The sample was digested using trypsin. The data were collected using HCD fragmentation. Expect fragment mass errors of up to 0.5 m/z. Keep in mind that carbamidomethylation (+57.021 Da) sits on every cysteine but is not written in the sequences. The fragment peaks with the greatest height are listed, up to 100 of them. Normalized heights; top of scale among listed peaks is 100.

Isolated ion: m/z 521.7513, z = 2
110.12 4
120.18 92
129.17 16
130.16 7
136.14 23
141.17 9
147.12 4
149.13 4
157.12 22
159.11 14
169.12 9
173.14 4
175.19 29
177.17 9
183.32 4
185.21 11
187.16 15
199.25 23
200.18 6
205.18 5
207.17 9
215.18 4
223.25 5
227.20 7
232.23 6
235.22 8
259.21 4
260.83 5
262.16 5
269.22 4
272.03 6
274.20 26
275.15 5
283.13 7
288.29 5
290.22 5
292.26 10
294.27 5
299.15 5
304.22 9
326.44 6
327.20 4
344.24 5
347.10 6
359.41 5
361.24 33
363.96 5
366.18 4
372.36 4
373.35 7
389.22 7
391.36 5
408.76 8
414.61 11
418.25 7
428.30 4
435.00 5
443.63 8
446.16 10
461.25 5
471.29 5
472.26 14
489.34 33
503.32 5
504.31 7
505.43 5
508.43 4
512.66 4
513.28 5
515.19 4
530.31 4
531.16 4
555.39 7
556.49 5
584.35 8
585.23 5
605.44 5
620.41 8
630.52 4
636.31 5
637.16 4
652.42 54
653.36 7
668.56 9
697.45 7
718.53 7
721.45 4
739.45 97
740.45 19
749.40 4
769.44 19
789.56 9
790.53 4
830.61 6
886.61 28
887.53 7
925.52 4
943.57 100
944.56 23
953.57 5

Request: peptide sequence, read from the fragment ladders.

A precursor at m/z 521.7513 with charge 2+ means a neutral mass of 1041.488 Da.

The y-ion series, read from the C-terminus, with a start of 19.018 (water plus a proton):
y1 175.19: +156.17 = R
y(n) 361.24: +186.05 = maybe W, or A + D, or E + G, or S + V; order not shown
y(n) 489.34: +128.10 = K/Q
y(n) 652.42: +163.08 = Y
y(n) 739.45: +87.03 = S
y(n) 886.61: +147.16 = F
y(n) 943.57: +56.96 = G
End of the y ladder to MH+: 98.93 = V

Beginning at a proton (1.007), read the b ions from the N-terminus:
b(n) 157.12: +156.11 = maybe R, or G + V; order not shown
b(n) 391.36: +234.24 = maybe A + Y, or F + S, or H + P, or M(+15.99) + S; order not shown

Combined: VGFSY(K/Q)[186.05]R. These steps give only the mass of each gap.

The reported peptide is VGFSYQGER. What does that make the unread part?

186.05 Da is GE, whose residues add up to 186.064.
The peptide's calculated mass is 1041.488 Da.

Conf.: 99%
Fragment ions: {"175.19": "y1", "361.24": "y3", "489.34": "y4", "652.42": "y5", "739.45": "y6", "886.61": "y7", "943.57": "y8", "157.12": "b2", "391.36": "b4", "344.24": "y3-NH3", "471.29": "y4-H2O", "925.52": "y8-H2O", "373.35": "b4-H2O", "129.17": "a2", "304.22": "y2 or b3", "472.26": "y8²⁺ or y4-NH3", "120.18": "Imm-F", "136.14": "Imm-Y", "653.36": "y5 isotope", "740.45": "y6 isotope", "887.53": "y7 isotope", "944.56": "y8 isotope"}